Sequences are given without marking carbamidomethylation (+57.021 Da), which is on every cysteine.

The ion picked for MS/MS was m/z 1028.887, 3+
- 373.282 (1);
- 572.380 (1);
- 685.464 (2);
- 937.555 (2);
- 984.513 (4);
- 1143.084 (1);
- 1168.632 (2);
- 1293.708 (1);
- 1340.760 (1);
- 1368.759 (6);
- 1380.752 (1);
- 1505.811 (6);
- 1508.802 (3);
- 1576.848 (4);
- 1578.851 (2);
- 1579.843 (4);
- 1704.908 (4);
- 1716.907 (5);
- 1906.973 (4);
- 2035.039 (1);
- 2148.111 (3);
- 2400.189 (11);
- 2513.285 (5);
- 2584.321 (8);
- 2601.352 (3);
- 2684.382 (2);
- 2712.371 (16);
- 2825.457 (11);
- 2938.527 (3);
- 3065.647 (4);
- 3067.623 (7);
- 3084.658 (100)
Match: RIEAVTGEGAIASLHAQSDQLHDIAQLLK
Confidence in the match: 99%
Other candidates: n/a
Modified residues: none; Monoisotopic mass: 3083.6364 Da; Bond coverage: 17 of 28; Taxon: Enterobacter cloacae; Observed mass: 3083.639 Da; Order taken from the database: R1-A10, I11-A12, S13-L14
Peak identities:
- 373.282 (1) = y3+;
- 572.380 (1) = y5+;
- 685.464 (2) = y6+;
- 937.555 (2) = y8+;
- 984.513 (4) = b10+;
- 1143.084 (1) = b22++;
- 1168.632 (2) = b12+;
- 1293.708 (1) = y11+;
- 1340.760 (1) = a14+;
- 1368.759 (6) = b14+;
- 1380.752 (1) = y12+;
- 1505.811 (6) = b15+;
- 1508.802 (3) = y13+;
- 1576.848 (4) = b16+;
- 1578.851 (2) = none;
- 1579.843 (4) = y14+;
- 1704.908 (4) = b17+;
- 1716.907 (5) = y15+;
- 1906.973 (4) = b19+;
- 2035.039 (1) = b20+;
- 2148.111 (3) = b21+;
- 2400.189 (11) = b23+;
- 2513.285 (5) = b24+;
- 2584.321 (8) = b25+;
- 2601.352 (3) = none;
- 2684.382 (2) = a26+;
- 2712.371 (16) = b26+;
- 2825.457 (11) = b27+;
- 2938.527 (3) = b28+;
- 3065.647 (4) = none;
- 3067.623 (7) = none;
- 3084.658 (100) = precursor+

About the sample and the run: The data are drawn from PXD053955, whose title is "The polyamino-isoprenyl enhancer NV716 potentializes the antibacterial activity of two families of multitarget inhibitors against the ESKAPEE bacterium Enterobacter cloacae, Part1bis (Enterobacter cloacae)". The sample originates from Enterobacter cloacae. Sample conditions: strain: ATCC 23355; material: cell lysate; extract: streptavidin enrichment of click-labelled proteins. Protease for the digest: trypsin. Run on Q Exactive Plus. The peak lists were processed by MaxQuant, which moves fragments of known charge to their 1+ m/z.